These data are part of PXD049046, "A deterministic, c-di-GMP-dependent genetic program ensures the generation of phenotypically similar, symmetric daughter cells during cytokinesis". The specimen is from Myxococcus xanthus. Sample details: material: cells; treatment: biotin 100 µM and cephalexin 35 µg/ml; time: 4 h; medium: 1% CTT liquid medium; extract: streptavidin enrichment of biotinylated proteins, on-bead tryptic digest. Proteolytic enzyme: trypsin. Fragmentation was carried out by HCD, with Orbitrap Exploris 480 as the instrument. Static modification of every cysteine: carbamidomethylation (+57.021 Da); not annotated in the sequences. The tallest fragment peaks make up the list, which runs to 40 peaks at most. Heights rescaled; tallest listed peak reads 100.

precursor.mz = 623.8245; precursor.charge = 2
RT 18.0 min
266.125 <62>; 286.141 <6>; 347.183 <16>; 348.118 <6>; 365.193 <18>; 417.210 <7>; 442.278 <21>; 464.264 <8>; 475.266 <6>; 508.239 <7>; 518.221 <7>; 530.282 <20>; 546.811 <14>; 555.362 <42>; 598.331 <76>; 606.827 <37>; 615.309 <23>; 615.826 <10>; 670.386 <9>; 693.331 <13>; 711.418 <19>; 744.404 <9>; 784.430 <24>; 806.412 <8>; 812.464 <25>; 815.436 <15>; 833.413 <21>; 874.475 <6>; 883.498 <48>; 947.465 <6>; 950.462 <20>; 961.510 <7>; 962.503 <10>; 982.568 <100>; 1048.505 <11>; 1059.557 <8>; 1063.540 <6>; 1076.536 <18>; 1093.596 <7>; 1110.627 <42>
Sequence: AVDSYIPTPQR
Confidence: confident
Modified residues: none; Formula: C55H87N15O18; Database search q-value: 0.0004; Termini: one end was not made by the enzyme
Peak annotations:
598.331  y5
615.309  parent-NH3++
711.418  y6
1076.536  y9
518.221  b5-H2O
961.510  y8
874.475  y7
286.141  b3